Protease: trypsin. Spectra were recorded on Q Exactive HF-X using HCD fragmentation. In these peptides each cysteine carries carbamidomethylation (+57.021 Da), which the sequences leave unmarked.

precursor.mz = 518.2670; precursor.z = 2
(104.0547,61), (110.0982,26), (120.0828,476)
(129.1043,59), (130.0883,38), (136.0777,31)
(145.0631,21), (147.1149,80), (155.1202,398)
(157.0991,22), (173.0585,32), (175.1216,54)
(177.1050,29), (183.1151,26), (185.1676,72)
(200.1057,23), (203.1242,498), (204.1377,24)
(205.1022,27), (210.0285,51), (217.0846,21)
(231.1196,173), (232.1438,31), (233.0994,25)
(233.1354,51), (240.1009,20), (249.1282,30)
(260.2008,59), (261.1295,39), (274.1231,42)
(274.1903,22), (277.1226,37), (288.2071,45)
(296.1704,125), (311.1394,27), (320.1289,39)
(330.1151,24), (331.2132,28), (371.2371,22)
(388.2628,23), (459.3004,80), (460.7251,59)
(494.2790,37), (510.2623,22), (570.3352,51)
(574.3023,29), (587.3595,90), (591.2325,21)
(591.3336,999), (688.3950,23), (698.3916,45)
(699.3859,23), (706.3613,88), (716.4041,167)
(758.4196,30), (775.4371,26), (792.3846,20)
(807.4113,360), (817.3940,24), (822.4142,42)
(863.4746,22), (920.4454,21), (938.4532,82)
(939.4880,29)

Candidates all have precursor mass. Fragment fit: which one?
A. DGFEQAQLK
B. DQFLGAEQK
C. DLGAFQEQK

Candidate A, DGFEQAQLK. b and y ions matched in the spectrum: 9 for A, 1 for B and 2 for C.

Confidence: secure
Peak annotations:
147.1149: y1 +K
260.2008: y2 +L
388.2628: y3 +Q
459.3004: y4 +A
587.3595: y5 +Q
716.4041: y6 +E
863.4746: y7 +F
173.0585: b2 +DG
320.1289: b3 +F
129.1043: y1-H2O
130.0883: y1-NH3
371.2371: y3-NH3
570.3352: y5-NH3
698.3916: y6-H2O
145.0631: a2
120.0828: immonium F
Apparently also in the isolation window: VMTDPYVGR/2 at m/z 519.27, with y1 175.1216, b2 231.1196, y2 232.1438, y3 331.2132, y4 494.2790, y5 591.3336, y6 706.3613, y7 807.4113, y8 938.4532